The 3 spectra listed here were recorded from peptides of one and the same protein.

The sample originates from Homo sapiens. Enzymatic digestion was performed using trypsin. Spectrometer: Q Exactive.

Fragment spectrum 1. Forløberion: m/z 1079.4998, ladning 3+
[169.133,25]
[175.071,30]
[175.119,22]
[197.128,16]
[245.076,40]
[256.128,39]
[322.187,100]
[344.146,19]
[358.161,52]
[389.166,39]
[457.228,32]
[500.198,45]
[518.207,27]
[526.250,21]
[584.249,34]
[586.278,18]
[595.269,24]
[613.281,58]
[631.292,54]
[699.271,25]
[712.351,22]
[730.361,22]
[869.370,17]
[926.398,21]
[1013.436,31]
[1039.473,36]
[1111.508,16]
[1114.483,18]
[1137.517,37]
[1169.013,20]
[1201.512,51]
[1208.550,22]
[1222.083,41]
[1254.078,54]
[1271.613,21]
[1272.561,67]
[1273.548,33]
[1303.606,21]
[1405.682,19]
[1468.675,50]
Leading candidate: SSVDELVGIDYSLM[+15.9949]KDPVASTSNLDM[+15.9949]DFR, 99%
Interpreted peaks:
[169.133,25] "internal-PV-CO"
[175.071,30] "b2"
[175.119,22] "y1"
[197.128,16] "internal-PV"
[245.076,40] "internal-DE"
[256.128,39] "b3-H2O"
[322.187,100] "y2"
[344.146,19] "internal-VDE"
[358.161,52] "internal-DEL"
[389.166,39] "b4"
[457.228,32] "internal-VDEL"
[500.198,45] "b5-H2O"
[518.207,27] "b5"
[526.250,21] "n/a"
[584.249,34] "y4"
[586.278,18] "n/a"
[595.269,24] "n/a"
[613.281,58] "b6-H2O"
[631.292,54] "b6"
[699.271,25] "y5"
[712.351,22] "b7-H2O"
[730.361,22] "b7"
[869.370,17] "n/a"
[926.398,21] "y7"
[1013.436,31] "y8"
[1039.473,36] "n/a"
[1111.508,16] "y19^2"
[1114.483,18] "y9"
[1137.517,37] "y10-CH4SO"
[1169.013,20] "y20^2"
[1201.512,51] "y10"
[1208.550,22] "y11-CH4SO"
[1222.083,41] "n/a"
[1254.078,54] "y22^2"
[1271.613,21] "y23-CH4SO^2"
[1272.561,67] "y11"
[1273.548,33] "n/a"
[1303.606,21] "y23^2"
[1405.682,19] "n/a"
[1468.675,50] "y13"

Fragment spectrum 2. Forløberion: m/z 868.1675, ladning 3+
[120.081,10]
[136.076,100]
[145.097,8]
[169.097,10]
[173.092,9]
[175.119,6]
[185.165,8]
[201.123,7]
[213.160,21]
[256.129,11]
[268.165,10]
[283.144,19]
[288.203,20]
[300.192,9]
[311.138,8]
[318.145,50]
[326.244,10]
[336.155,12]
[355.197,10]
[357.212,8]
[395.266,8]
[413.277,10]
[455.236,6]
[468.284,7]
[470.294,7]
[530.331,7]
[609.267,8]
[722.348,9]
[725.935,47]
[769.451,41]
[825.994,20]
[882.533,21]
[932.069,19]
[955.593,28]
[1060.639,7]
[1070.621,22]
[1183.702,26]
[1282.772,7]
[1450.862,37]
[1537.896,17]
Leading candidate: ATYFGSIVLLSPAVIDSPLKLELR, 99%
Interpreted peaks:
[120.081,10] "immonium F"
[136.076,100] "immonium Y"
[145.097,8] "a2"
[169.097,10] "internal-PA"
[173.092,9] "b2"
[175.119,6] "y1"
[185.165,8] "internal-IV-CO"
[201.123,7] "internal-SI"
[213.160,21] "internal-IV"
[256.129,11] "internal-SPA"
[268.165,10] "internal-PAV"
[283.144,19] "internal-YF-CO"
[288.203,20] "y2"
[300.192,9] "internal-SIV"
[311.138,8] "internal-YF"
[318.145,50] "b3-H2O"
[326.244,10] "internal-IVL"
[336.155,12] "b3"
[355.197,10] "internal-SPAV"
[357.212,8] "internal-GSIV"
[395.266,8] "n/a"
[413.277,10] "internal-SIVL"
[455.236,6] "n/a"
[468.284,7] "n/a"
[470.294,7] "n/a"
[530.331,7] "y4"
[609.267,8] "b6-H2O"
[722.348,9] "b7-H2O"
[725.935,47] "y13^2"
[769.451,41] "y14^2"
[825.994,20] "y15^2"
[882.533,21] "y16^2"
[932.069,19] "y17^2"
[955.593,28] "y8"
[1060.639,7] "y20^2"
[1070.621,22] "y9"
[1183.702,26] "y10"
[1282.772,7] "y11"
[1450.862,37] "y13"
[1537.896,17] "y14"

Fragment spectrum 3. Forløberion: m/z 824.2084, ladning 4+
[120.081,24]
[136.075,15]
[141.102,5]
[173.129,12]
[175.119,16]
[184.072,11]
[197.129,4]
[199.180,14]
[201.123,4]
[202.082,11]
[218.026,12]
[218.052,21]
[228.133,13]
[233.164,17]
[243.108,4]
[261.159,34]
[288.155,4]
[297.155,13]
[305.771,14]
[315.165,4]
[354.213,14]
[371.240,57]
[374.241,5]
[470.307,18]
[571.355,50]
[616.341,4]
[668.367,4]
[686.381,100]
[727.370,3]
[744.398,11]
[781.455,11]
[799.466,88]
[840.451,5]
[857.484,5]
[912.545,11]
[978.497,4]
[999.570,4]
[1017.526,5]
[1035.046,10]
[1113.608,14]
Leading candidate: FLLNQQIC[+57.0215]PVLYHAGTVLLNSLLDTVPVR, 99%
Interpreted peaks:
[120.081,24] "immonium F"
[136.075,15] "immonium Y"
[141.102,5] "n/a"
[173.129,12] "internal-TV-CO"
[175.119,16] "y1"
[184.072,11] "internal-NS-H2O"
[197.129,4] "internal-PV"
[199.180,14] "n/a"
[201.123,4] "internal-TV"
[202.082,11] "internal-NS"
[218.026,12] "n/a"
[218.052,21] "n/a"
[228.133,13] "internal-LN"
[233.164,17] "a2"
[243.108,4] "internal-NQ"
[261.159,34] "b2"
[288.155,4] "n/a"
[297.155,13] "internal-LNS-H2O"
[305.771,14] "n/a"
[315.165,4] "internal-LNS"
[354.213,14] "y3-NH3"
[371.240,57] "y3"
[374.241,5] "b3"
[470.307,18] "y4"
[571.355,50] "y5"
[616.341,4] "b5"
[668.367,4] "y6-H2O"
[686.381,100] "y6"
[727.370,3] "b6-NH3"
[744.398,11] "b6"
[781.455,11] "y7-H2O"
[799.466,88] "y7"
[840.451,5] "b7-NH3"
[857.484,5] "b7"
[912.545,11] "y8"
[978.497,4] "n/a"
[999.570,4] "y9"
[1017.526,5] "b8"
[1035.046,10] "n/a"
[1113.608,14] "y10"

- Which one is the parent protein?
  Phospholipid transfer protein (PLTP, P55058).

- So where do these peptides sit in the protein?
  FLLNQQICPVLYHAGTVLLNSLLDTVPVR (178-206), SSVDELVGIDYSLMKDPVASTSNLDMDFR (207-235), ATYFGSIVLLSPAVIDSPLKLELR (305-328).

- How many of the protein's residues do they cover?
  Coverage = 82/493 residues = 17%.